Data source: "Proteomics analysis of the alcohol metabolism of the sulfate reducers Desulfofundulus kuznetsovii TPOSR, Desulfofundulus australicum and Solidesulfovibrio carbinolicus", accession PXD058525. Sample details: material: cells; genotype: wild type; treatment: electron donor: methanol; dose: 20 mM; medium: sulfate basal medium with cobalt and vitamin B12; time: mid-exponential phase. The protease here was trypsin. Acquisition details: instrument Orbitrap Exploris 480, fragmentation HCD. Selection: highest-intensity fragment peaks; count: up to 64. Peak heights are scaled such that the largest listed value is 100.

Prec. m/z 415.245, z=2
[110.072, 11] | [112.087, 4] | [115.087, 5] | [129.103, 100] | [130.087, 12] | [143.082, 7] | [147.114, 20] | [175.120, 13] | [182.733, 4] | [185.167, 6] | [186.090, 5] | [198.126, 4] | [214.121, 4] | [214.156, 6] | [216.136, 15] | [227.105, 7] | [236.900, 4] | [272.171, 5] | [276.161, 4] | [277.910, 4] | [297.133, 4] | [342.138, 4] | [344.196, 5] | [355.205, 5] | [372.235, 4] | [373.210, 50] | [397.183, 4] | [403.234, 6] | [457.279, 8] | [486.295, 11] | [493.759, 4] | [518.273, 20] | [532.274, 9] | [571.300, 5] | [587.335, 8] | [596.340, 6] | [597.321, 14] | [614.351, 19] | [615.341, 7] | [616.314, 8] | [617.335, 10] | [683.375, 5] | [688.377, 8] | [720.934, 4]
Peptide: SKQIPEK (confidence 99%)
Modifications: none
Monoisotopic mass: 828.4705 Da
Cleavages seen: 5 of 6
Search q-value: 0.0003
Neutral mass: 828.475 Da
Labelled peaks: 147.11 y1+; 276.16 y2+; 373.21 y3+; 486.30 y4+; 614.35 y5+; 216.14 b2+; 344.20 b3+; 457.28 b4+; 683.38 b6+; 129.10 y1-H2O+; 130.09 y1-NH3+; 355.21 y3-H2O+; 596.34 y5-H2O+; 597.32 y5-NH3+; 198.13 b2-H2O+